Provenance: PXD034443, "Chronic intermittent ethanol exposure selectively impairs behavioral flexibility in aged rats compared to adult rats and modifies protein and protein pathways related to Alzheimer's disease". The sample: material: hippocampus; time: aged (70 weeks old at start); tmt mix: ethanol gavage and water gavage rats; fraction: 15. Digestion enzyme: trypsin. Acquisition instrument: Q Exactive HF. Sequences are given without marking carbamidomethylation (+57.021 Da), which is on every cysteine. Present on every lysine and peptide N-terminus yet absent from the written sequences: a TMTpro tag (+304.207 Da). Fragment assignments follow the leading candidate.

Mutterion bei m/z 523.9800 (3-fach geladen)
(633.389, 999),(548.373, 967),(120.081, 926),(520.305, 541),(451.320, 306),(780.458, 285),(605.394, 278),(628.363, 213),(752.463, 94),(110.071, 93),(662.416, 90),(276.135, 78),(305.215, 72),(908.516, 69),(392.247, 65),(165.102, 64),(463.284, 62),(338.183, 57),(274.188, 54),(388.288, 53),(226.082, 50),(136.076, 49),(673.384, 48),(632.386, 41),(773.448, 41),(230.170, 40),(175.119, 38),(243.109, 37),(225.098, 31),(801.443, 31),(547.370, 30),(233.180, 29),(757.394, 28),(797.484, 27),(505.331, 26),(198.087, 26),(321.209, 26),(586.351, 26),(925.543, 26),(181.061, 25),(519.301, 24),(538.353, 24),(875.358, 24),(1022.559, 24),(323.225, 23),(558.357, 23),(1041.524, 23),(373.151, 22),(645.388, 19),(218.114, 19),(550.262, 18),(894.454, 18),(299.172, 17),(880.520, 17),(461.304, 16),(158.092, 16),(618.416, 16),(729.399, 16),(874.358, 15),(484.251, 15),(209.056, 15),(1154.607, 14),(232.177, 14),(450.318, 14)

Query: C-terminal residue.
Lysine, K.

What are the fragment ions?
120.081: immonium F, 243.109: QN internal, 276.135: FQ internal, 305.215: whole tag, 392.247: b1, 451.320: y1, 463.284: b2, 520.305: b3, 548.373: y2, 605.394: a4, 633.389: b4, 645.388: y3-NH3, 662.416: y3, 752.463: a5, 773.448: y4-NH3, 780.458: b5, 880.520: a6, 908.516: b6, 1022.559: b7

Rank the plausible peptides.
* SAGLFQNPK | 99%